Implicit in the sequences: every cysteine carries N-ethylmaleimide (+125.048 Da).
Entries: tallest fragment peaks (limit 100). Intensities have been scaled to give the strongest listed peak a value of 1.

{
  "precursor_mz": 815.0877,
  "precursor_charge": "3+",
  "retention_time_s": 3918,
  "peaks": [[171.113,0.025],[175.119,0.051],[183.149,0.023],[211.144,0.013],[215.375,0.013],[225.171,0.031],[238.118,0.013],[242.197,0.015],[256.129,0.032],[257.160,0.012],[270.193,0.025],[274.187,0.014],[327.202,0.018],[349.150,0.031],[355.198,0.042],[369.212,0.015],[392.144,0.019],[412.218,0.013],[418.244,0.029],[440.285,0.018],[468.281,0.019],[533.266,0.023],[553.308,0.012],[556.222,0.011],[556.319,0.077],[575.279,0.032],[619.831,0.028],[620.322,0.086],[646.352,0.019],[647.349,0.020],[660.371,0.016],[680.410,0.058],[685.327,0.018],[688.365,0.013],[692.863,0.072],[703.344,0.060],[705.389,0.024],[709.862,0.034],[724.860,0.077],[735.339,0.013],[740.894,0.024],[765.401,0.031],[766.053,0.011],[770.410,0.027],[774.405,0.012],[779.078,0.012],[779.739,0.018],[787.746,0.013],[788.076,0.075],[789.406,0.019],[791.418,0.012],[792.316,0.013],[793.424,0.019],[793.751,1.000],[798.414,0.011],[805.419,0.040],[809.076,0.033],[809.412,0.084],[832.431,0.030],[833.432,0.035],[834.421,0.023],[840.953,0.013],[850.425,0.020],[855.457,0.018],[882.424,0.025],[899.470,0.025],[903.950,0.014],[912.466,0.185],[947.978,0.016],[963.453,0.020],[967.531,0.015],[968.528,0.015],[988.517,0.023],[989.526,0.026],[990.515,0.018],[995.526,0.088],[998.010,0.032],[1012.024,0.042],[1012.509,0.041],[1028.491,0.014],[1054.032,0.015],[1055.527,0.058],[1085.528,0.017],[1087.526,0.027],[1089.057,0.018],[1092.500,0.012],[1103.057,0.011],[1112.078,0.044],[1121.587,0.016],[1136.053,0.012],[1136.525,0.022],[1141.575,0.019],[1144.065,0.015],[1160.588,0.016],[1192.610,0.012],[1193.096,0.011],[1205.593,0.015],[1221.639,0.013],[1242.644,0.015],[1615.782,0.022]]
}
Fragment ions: y1 = 175.119, y2 = 274.187, y5 = 620.322, y6 = 735.339, y7 = 834.421, y8 = 963.453, y9 = 1092.500, y10 = 1205.593, y12^2+ = 724.860, y14^2+ = 882.424, y18^2+ = 1087.526, y19^2+ = 1144.065, b2 = 270.193, b6 = 680.410, b8 = 995.526, b10^2+ = 619.831, b12^2+ = 740.894, b13^2+ = 805.419, b15^2+ = 912.466, b16^2+ = 947.978, b17^2+ = 1012.024, b18^2+ = 1085.528, y2-17 = 257.160, y5-64 = 556.319, y7-64 = 770.410, y10-64 = 1141.575, y12-64^2+ = 692.863, y14-64^2+ = 850.425, y18-64^2+ = 1055.527, y19-64^2+ = 1112.078, b9-17^2+ = 533.266, b10-17 = 1221.639, b15-17^2+ = 903.950, a2 = 242.197, a8 = 967.531, prec-64^3+ = 793.751, prec-18^3+ = 809.076, prec-17^3+ = 809.412, a8 iso1 = 968.528
Potential peptides:
  RIPLAEWESRIEEVDAQM(+15.99)VR | 99%
Theoretical neutral mass: 2442.2325 Da; Error: +3.6 ppm; Matched intensity: 65%; Backbone bonds with an ion: 14 of 19; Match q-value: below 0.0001; Protein: Cytochrome b-c1 complex subunit 1, mitochondrial (Uqcrc1, Q68FY0); Residues: 423-442; Taxon: Rattus norvegicus; Measured neutral mass: 2442.241 Da; Residues the ladder does not order: P3-E6, W7-E8, S9-R10

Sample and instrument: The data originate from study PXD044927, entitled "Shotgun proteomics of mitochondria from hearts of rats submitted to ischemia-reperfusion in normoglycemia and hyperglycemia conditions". Derived from Rattus norvegicus. Sample conditions: material: cardiac mitochondria; treatment: ex vivo ischemia-reperfusion; medium: hyperglycemic Krebs-Henseleit buffer. enzyme=trypsin. Run on Q Exactive HF.